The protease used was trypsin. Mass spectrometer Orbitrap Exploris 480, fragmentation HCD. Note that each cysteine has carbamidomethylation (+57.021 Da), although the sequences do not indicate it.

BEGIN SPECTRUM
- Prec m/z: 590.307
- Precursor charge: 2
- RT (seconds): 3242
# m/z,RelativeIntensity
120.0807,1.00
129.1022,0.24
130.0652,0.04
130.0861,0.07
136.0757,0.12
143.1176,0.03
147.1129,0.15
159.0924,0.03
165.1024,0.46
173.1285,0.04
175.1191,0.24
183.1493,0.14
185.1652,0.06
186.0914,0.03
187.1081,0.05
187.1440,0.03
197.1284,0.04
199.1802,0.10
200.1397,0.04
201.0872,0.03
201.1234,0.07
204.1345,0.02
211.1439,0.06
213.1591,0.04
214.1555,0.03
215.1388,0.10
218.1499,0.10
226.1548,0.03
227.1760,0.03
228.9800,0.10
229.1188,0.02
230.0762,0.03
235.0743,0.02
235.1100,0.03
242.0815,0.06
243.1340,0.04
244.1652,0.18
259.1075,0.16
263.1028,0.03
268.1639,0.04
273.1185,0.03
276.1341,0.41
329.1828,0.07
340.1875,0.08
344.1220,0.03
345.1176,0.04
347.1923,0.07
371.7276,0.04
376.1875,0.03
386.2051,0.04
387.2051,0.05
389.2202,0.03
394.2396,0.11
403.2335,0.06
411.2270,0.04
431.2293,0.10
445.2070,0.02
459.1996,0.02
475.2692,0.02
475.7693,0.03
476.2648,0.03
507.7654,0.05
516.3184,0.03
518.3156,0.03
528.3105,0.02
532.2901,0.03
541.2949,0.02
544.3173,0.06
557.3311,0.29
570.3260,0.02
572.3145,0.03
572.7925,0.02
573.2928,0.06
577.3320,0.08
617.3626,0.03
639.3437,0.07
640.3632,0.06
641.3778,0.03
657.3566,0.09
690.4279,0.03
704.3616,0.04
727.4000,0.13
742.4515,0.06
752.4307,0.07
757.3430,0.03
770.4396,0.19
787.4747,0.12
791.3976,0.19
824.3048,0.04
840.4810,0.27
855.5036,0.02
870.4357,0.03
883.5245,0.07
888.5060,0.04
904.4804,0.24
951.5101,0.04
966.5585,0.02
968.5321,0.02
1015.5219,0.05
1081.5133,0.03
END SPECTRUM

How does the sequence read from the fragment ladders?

With m/z 590.307 and charge 2+, the precursor has a neutral mass of 1178.599 Da.

We read the y series from the C-terminus, starting from water plus a proton (19.018):
y1 147.1129: +128.0951 = K
y2 218.1499: +71.0370 = A
y3 347.1923: +129.0424 = E
y5 557.3311: +210.1388 = a gap (could be L/I + P, in either order)
y6 704.3616: +147.0305 = M(+15.99)
y7 791.3976: +87.0360 = S
y8 904.4804: +113.0828 = L/I
Gap between the last y ion and the whole peptide (MH+): 275.13 = a gap (could be F + Q, or K + M(+15.99), in either order)

From the N-terminus, the b series, with one proton (1.007) as its origin:
b2 276.1341: +275.1268 = a gap (could be F + Q, or K + M(+15.99), in either order)
b3 389.2202: +113.0861 = L/I

So far the sequence reads (275.1268 Da)LSM(+15.99)(210.1388 Da)EAK, with masses in place of the unread parts. Each L may be isoleucine.

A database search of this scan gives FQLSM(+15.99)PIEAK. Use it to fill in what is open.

FQ accounts for the 275.1268 gap (calc. 275.127).
PI accounts for the 210.1388 gap (calc. 210.137).
Total: 1178.601 Da calculated, 1178.599 Da from the precursor.

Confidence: confident
Marked peaks: 120.0807 -> imm F | 276.1341 -> b2 | 557.3311 -> y5 | 840.4810 -> y8-CH4SO | 904.4804 -> y8 | 129.1022 -> y1-H2O | 791.3976 -> y7 | 259.1075 -> b2-NH3 | 147.1129 -> y1 | 727.4000 -> y7-CH4SO | 218.1499 -> y2 | 340.1875 -> internal PIE | 347.1923 -> y3 | 329.1828 -> y3-H2O | 130.0861 -> y1-NH3 | 201.1234 -> y2-NH3 | 640.3632 -> y6-CH4SO | 507.7654 -> y9-H2O++ | 1015.5219 -> y9-NH3 | 704.3616 -> y6 | 411.2270 -> internal PIEA | 200.1397 -> y2-H2O | 389.2202 -> b3